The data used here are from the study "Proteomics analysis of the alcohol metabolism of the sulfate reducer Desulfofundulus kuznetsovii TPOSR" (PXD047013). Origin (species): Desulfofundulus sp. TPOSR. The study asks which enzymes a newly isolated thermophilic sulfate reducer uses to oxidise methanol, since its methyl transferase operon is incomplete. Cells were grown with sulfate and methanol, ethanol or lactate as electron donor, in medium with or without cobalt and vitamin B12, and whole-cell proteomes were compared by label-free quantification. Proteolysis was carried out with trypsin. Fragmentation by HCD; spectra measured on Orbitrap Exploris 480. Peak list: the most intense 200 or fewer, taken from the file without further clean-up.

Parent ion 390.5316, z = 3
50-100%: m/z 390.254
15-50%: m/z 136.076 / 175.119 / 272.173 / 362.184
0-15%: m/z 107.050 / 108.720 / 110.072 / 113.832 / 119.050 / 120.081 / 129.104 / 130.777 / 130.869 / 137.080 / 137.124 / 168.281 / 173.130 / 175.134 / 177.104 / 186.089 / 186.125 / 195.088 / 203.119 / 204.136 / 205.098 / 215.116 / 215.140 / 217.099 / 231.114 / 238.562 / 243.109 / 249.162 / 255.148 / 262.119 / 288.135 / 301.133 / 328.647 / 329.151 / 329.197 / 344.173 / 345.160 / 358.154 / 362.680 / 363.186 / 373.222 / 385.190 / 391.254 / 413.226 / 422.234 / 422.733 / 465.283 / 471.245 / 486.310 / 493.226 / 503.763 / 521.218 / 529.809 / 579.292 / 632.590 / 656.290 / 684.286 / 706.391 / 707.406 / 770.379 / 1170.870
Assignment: YFH[Oxidation]GYLTPR
Est. probability: 55%
Competing matches: none found
Assigned peaks: 110.07 = immonium H; 120.08 = immonium F; 136.08 = immonium Y; 137.08 = immonium Y 13C; 175.12 = y1; 255.15 = y2-NH3; 272.17 = y2; 358.15 = FH[Oxidation]G internal; 373.22 = y3; 486.31 = y4; 493.23 = a4; 503.76 = y8 2+; 521.22 = b4; 656.29 = a5; 684.29 = b5; 706.39 = y6